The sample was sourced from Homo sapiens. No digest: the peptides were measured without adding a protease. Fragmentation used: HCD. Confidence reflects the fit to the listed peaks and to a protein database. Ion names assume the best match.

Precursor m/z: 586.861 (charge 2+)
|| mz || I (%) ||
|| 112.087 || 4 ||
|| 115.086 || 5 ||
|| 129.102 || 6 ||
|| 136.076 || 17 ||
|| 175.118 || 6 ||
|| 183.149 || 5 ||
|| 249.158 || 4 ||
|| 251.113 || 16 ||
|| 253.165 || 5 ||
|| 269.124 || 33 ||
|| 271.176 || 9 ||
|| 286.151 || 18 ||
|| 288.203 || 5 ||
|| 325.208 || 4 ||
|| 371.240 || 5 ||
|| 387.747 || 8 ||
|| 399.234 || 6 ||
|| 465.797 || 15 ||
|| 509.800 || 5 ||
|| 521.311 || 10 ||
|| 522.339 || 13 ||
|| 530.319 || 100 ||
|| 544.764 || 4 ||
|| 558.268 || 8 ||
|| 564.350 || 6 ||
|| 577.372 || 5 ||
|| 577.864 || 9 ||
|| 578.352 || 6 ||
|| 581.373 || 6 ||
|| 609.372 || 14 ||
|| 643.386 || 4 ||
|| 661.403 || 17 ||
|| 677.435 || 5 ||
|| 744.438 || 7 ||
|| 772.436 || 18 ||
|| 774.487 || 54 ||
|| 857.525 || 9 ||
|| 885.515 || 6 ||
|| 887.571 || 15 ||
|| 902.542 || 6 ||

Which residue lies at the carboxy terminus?
Leucine or isoleucine (L/I)

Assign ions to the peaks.
y2 +RL = 288.203, y4 +YL = 564.350, y5 +L = 677.435, y6 +P = 774.487, y6²⁺ = 387.747, y7 +L = 887.571, y8²⁺ +R = 522.339, b2 +ER = 286.151, b3 +L = 399.234, b5 +PL = 609.372, b6 +Y = 772.436, b7 +L = 885.515, b8²⁺ +R = 521.311, y2-NH3 = 271.176, b2-NH3 = 269.124, a3 = 371.240, a5 = 581.373, a6 = 744.438, a7 = 857.525, precursor-NH3²⁺ = 578.352, immonium R-NH3 = 112.087, immonium Y = 136.076

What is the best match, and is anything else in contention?
ERLPLYLRL
Confidence: good, 90%
Alternatives: none found

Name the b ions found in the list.
b2, b3, b5, b6, b7 and b8.